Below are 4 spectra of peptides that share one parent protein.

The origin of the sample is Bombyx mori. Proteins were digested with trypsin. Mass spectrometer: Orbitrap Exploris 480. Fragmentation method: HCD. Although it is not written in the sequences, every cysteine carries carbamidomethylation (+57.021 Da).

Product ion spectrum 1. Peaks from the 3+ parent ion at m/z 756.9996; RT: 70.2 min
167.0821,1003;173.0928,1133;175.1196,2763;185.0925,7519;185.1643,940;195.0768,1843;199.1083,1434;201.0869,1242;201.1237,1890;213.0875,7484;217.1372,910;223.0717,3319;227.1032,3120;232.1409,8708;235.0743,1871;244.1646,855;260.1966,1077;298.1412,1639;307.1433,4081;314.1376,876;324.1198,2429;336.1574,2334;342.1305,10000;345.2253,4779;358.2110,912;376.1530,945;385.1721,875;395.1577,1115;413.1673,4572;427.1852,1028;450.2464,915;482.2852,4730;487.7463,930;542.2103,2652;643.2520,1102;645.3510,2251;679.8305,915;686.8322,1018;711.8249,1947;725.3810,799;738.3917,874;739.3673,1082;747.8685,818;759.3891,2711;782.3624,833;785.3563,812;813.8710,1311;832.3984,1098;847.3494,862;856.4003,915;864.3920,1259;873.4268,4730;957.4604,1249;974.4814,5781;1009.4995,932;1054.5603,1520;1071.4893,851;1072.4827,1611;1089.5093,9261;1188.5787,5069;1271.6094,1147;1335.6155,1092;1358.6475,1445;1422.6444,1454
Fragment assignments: 175.12 y1 +R; 232.14 y2 +G; 345.23 y3 +I; 482.29 y4 +H; 645.35 y5 +Y; 759.39 y6 +N; 873.43 y7 +N; 974.48 y8 +T; 487.75 y8 2+; 1089.51 y9 +D; 1188.58 y10 +V; 1335.62 y11 +M(ox); 1422.64 y12 +S; 711.82 y12 2+; 785.36 y13 2+ +F; 813.87 y14 2+ +G; 864.39 y15 2+ +T; 213.09 b2 +DP; 342.13 b3 +E; 413.17 b4 +A; 542.21 b5 +E; 643.25 b6 +T; 847.35 b8 +GF; 856.40 y7-NH3; 957.46 y8-NH3; 1071.49 y9-H2O; 1072.48 y9-NH3; 1271.61 y11-CH4SO; 1358.65 y12-CH4SO; 679.83 y12-CH4SO 2+; 832.40 y15-CH4SO 2+; 195.08 b2-H2O; 324.12 b3-H2O; 395.16 b4-H2O; 185.09 a2; 314.14 a3; 385.17 a4; 173.09 internal EA-CO; 199.11 internal PE-CO; 201.09 internal EA; 227.10 internal PE; 235.07 internal SM(ox); 298.14 internal PEA; 427.19 internal PEAE
Peptide: DPEAETGFSM(ox)VDTNNYHIGR
Estimated confidence: confident, 99%

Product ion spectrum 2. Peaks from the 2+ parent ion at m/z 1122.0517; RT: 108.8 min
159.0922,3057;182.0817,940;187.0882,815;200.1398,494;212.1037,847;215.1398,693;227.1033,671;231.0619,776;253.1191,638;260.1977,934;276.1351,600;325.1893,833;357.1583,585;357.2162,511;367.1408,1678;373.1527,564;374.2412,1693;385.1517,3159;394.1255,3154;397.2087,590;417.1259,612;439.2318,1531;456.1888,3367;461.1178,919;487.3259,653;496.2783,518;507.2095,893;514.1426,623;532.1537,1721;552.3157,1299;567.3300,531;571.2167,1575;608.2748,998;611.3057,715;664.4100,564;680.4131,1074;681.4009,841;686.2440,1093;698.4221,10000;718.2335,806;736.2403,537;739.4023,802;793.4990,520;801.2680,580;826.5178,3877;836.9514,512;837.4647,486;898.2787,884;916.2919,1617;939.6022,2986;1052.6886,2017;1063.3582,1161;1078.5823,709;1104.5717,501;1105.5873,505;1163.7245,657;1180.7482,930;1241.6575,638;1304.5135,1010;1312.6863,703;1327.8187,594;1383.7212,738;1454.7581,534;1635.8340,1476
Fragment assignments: 260.20 y2 +IK; 374.24 y3 +N; 487.33 y4 +I; 698.42 y6 +PN; 826.52 y7 +K; 939.60 y8 +L; 1052.69 y9 +I; 1180.75 y10 +Q; 1327.82 y11 +F; 664.41 y11 2+; 836.95 y14 2+ +DDD; 385.15 b3 +(pyro)-QSW; 456.19 b4 +A; 571.22 b5 +D; 686.24 b6 +D; 801.27 b7 +D; 916.29 b8 +D; 1063.36 b9 +F; 1304.51 b11 +QI; 357.22 y3-NH3; 681.40 y6-NH3; 1163.72 y10-NH3; 367.14 b3-H2O; 357.16 a3; 212.10 internal PN; 231.06 internal DD; 276.14 internal FQ; 325.19 internal PNI; 373.15 internal WAD; 417.13 internal ADDD; 439.23 internal PNIN; 461.12 internal DDDD; 552.32 internal PNINI; 159.09 W immonium
Peptide: (pyro)-QSWADDDDFQILKPNINIK
Estimated confidence: confident, 99%

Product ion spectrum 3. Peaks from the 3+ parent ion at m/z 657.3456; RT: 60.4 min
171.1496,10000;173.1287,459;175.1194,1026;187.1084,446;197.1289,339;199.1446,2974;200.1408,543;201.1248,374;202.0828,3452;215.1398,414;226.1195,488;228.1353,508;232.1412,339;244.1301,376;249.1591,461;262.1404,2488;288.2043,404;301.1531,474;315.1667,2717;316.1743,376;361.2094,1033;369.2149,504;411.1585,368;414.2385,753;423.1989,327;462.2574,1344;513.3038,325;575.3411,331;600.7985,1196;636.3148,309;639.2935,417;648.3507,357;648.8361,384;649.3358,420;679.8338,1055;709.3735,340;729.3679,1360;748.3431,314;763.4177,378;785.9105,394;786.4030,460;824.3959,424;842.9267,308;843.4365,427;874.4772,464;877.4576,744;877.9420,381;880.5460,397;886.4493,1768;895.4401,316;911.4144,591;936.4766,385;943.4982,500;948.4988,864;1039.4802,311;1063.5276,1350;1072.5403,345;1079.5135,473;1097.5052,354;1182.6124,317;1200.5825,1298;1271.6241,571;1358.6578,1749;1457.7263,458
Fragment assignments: 262.14 y2 +DK; 361.21 y3 +V; 462.26 y4 +T; 575.34 y5 +L; 763.42 y7 +ST; 877.46 y8 +N; 948.50 y9 +A; 1063.53 y10 +D; 1200.58 y11 +H; 600.80 y11 2+; 1271.62 y12 +A; 636.31 y12 2+; 1358.66 y13 +S; 679.83 y13 2+; 1457.73 y14 +V; 729.37 y14 2+; 785.91 y15 2+ +L; 842.93 y16 2+ +N; 886.45 y17 2+ +S; 199.14 b2 +VV; 513.30 b5 +SNL; 244.13 y2-H2O; 171.15 a2; 173.13 internal TV-CO; 187.11 internal VS; 197.13 internal TL-H2O; 200.14 internal NL-CO; 201.12 internal TV; 202.08 internal SN; 215.14 internal TL; 228.14 internal NL; 301.15 internal VSN; 315.17 internal SNL; 414.24 internal VSNL
Peptide: VVSNLVSAHDANSTLTVDK
Estimated confidence: confident, 99%

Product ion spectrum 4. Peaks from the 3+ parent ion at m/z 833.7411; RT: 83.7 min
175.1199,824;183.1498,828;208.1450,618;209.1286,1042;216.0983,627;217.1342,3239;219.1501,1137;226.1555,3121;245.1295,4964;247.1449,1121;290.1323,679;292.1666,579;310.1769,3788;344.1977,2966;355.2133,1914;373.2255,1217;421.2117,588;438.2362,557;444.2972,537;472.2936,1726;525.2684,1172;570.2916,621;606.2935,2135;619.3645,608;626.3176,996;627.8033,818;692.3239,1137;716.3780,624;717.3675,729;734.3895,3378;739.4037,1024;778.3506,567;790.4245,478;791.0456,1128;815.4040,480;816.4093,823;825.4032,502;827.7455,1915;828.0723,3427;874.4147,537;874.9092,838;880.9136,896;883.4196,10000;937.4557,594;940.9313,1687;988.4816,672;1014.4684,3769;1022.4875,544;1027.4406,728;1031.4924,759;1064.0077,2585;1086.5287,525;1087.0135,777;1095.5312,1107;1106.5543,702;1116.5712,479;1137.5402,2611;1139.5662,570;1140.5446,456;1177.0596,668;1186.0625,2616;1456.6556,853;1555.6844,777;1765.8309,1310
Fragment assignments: 310.18 y2 +YK; 438.24 y3 +Q; 525.27 y4 +S; 626.32 y5 +T; 739.40 y6 +I; 1139.57 y9 +RED; 570.29 y9 2+; 627.80 y10 2+ +D; 692.32 y11 2+ +E; 1555.68 y13 +GD; 778.35 y13 2+; 1765.83 y15 +PI; 883.42 y15 2+; 940.93 y16 2+ +D; 1014.47 y17 2+ +F; 1064.01 y18 2+ +V; 1137.54 y19 2+ +F; 1186.06 y20 2+ +P; 791.05 y20 3+; 226.16 b2 +KP; 373.23 b3 +F; 472.29 b4 +V; 619.36 b5 +F; 734.39 b6 +D; 1116.57 b10; 880.91 b15 2+; 937.46 b16 2+ +I; 1031.49 b18 2+ +TS; 1095.53 b19 2+ +Q; 1177.06 b20 2+ +Y; 292.17 y2-H2O; 421.21 y3-NH3; 874.41 y15-H2O 2+; 874.91 y15-NH3 2+; 208.15 b2-H2O; 209.13 b2-NH3; 355.21 b3-H2O; 716.38 b6-H2O; 717.37 b6-NH3; 1022.49 b18-H2O 2+; 1086.53 b19-H2O 2+; 1087.01 b19-NH3 2+; 444.30 a4; 827.75 prec-H2O 3+; 828.07 prec-NH3 3+; 216.10 internal SQ; 217.13 internal PF-CO; 219.15 internal FV-CO; 245.13 internal PF; 247.14 internal FV; 344.20 internal PFV; 606.29 internal PFVFD
Peptide: KPFVFDPIGDEDREDITSQYK
Estimated confidence: confident, 99%

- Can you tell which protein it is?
  protein-glutamine gamma-glutamyltransferase (A0A8R2R716).

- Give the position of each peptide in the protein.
  VVSNLVSAHDANSTLTVDK (296-314), DPEAETGFSMVDTNNYHIGR (405-424), KPFVFDPIGDEDREDITSQYK (430-450), QSWADDDDFQILKPNINIK (586-604).

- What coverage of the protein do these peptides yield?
  79 out of 698 residues (11%).